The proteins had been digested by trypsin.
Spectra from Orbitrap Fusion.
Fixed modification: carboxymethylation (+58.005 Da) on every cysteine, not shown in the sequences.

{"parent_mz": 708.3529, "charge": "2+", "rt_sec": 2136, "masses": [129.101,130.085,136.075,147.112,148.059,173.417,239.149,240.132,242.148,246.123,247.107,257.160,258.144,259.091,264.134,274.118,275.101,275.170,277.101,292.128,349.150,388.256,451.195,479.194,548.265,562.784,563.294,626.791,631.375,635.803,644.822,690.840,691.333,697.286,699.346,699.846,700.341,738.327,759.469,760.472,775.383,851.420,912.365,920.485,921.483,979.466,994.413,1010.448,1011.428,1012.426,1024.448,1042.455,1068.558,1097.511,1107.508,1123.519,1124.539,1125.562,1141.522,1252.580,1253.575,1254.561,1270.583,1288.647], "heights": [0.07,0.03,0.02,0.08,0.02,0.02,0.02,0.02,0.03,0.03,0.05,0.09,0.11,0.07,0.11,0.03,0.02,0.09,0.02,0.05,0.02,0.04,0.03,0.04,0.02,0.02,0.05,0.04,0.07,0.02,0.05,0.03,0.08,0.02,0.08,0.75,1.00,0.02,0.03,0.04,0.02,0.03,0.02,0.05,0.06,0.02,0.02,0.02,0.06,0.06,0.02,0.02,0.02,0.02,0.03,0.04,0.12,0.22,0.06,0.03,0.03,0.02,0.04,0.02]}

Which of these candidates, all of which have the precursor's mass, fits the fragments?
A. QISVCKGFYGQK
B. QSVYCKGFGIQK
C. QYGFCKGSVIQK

Select C (QYGFCKGSVIQK). Series b and y, matched ions: 5 for A, 4 for B and 10 for C.

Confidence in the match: 99%
Peak annotations:
700.341 → precursor-NH3++ iso1
699.846 → precursor-NH3++
258.144 → y2-NH3+
264.134 → a2+
275.170 → y2+
257.160 → y2-H2O+
147.112 → y1+
699.346 → precursor-H2O++
129.101 → y1-H2O+
631.375 → y6+
1012.426 → b9-NH3+ iso1
921.483 → y8+ iso1
1011.428 → b9-NH3+
1141.522 → b10+
920.485 → y8+
292.128 → b2+
479.194 → b4-NH3+
388.256 → y3+
626.791 → b11-NH3++
1123.519 → b10-H2O+
130.085 → y1-NH3+
274.118 → b2-H2O+
759.469 → y7+
242.148 → internal IQ
349.150 → b3+
275.101 → b2-NH3+
136.075 → imm(Y)
635.803 → y11-NH3++
1010.448 → b9-H2O+
562.784 → y10++